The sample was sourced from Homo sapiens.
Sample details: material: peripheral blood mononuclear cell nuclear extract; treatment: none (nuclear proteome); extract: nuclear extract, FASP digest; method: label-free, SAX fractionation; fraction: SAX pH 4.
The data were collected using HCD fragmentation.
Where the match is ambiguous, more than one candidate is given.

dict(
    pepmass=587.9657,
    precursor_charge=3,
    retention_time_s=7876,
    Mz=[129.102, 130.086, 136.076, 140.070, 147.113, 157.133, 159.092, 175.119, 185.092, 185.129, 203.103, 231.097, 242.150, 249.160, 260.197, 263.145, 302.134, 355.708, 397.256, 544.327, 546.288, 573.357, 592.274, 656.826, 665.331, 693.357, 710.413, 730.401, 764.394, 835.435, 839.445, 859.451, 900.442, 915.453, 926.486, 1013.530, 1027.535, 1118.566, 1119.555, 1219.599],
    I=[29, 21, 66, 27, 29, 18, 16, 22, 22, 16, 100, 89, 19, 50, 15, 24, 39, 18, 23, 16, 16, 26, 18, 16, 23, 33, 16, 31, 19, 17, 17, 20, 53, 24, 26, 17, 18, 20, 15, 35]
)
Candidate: TEALQTGTTEWFHLK
ID confidence: 99%
Runners-up: none in contention
Modifications: none
Molecular formula: C80H120N20O25
Share of listed intensity explained: 50%
Bond coverage: 10 of 14
Observed mass: 1760.875 Da
Peak assignments:
129.102 y1-H2O+
130.086 y1-NH3+
147.113 y1+
157.133 internal AL-CO
159.092 imm. W
185.129 internal AL
203.103 a2+
231.097 b2+
242.150 internal LQ
260.197 y2+
302.134 b3+
397.256 y3+
544.327 y4+
665.331 y11-H2O++
730.401 y5+
859.451 y6+
1118.566 y9+
1219.599 y10+